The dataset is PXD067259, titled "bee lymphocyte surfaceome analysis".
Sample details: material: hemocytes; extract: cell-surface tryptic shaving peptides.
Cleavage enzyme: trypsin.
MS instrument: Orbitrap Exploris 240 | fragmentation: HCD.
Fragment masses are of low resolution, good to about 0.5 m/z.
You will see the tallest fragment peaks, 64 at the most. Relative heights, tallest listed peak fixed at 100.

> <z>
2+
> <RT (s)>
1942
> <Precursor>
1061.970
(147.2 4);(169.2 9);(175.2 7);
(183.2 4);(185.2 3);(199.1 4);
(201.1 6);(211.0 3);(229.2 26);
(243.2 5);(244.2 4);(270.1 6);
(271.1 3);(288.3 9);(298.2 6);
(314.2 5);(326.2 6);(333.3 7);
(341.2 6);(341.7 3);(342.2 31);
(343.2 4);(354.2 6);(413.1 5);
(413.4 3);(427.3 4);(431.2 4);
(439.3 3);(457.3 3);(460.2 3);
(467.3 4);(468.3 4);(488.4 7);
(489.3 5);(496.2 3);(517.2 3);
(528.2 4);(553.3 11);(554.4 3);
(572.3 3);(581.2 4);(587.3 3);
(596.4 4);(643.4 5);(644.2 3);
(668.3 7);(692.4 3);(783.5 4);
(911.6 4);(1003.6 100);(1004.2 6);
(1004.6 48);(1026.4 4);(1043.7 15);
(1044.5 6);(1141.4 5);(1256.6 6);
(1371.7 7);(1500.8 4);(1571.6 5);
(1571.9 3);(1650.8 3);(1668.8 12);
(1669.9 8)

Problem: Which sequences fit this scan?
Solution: IDILPAEDDDDQDDGYSVK, very strong

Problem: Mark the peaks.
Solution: 147.2 = y1, 201.1 = a2, 229.2 = b2, 314.2 = a3, 333.3 = y3, 342.2 = b3, 427.3 = a4, 496.2 = y4, 553.3 = y5, 554.4 = y5 iso1, 668.3 = y6, 783.5 = y7, 911.6 = y8, 1026.4 = y9, 1141.4 = y10, 1256.6 = y11, 1371.7 = y12, 1500.8 = y13, 1571.6 = y14, 1650.8 = y15-H2O, 1668.8 = y15, 1669.9 = y15 iso1

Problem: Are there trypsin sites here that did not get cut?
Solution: Missed cleavages: none.

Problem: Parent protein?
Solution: SWI/SNF-related matrix-associated actin-dependent regulator of chromatin subfamily E member 1 (412077, A0A7M7R5R3), residues 193 to 211.

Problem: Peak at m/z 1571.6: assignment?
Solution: m/z: 1571.6 | Ion: y14 | Description: the last 14 residues (AEDDDDQDDGYSVK), charge 1+